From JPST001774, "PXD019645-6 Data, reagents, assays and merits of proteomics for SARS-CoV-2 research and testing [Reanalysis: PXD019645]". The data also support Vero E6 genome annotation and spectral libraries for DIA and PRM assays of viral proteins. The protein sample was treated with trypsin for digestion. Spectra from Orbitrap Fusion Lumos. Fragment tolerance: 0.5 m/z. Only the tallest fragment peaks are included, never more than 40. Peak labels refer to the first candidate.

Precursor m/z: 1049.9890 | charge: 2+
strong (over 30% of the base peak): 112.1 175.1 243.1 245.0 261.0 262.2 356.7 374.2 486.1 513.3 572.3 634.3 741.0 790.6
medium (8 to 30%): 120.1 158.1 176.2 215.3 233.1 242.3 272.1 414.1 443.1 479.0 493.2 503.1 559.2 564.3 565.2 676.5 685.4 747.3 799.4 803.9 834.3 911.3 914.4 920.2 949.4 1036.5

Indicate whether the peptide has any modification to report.
Reportable modification: yes; carbamidomethylation on C10.

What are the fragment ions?
120.1 immonium F
158.1 y1-NH3
175.1 y1
233.1 a2
243.1 b2-H2O
261.0 b2
262.2 y2
374.2 b3
493.2 a4
503.1 b4-H2O or y4
634.3 y5
747.3 y6
920.2 y15++
1036.5 y8

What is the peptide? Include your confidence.
EMIFVGRDDC[+57.0215]ELMLQSR
Reliability: secure, 99%